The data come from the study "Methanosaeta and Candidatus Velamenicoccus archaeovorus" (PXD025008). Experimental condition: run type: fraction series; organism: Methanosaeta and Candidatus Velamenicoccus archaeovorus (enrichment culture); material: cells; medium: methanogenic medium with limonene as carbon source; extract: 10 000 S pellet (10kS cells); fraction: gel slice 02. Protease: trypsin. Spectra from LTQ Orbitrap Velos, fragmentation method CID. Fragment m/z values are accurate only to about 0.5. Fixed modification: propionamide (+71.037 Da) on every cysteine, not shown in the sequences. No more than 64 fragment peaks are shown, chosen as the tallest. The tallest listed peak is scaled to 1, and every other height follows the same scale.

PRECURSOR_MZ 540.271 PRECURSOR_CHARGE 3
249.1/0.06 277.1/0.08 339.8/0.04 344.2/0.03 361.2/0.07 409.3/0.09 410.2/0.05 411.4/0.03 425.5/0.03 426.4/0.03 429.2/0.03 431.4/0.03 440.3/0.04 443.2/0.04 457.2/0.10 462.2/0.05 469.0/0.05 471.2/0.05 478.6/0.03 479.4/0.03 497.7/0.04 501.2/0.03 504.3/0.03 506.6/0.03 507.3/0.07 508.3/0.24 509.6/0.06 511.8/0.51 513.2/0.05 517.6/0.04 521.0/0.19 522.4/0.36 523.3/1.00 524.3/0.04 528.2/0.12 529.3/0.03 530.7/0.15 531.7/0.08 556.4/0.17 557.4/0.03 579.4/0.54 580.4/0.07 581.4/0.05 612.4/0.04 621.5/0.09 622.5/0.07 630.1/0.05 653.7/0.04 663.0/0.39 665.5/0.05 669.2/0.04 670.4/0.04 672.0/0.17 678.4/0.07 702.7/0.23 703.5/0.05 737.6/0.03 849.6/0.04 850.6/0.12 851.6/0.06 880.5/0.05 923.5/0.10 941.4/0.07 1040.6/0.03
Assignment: YLYATAGGGSVAFWR (confidence 99%)
Chemical formula: C77H107N19O20 | Monoisotopic mass: 1617.7940 Da | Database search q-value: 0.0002 | Precursor neutral mass: 1617.791 Da | Residues the ladder does not order: Y1-L2, Y3-T5, A6-S10, W14-R15
Peak assignments: 361.2 y(2), 508.3 y(3), 579.4 y(4), 678.4 y(5), 504.3 y(10)++, 672.0 y(13)++, 277.1 b(2), 612.4 b(5), 941.4 b(10), 471.2 b(10)++, 1040.6 b(11), 521.0 b(11)++, 556.4 b(12)++, 344.2 y(2)-NH3, 663.0 y(13)-H2O++, 923.5 b(10)-H2O, 511.8 b(11)-H2O++, 580.4 y(4) iso1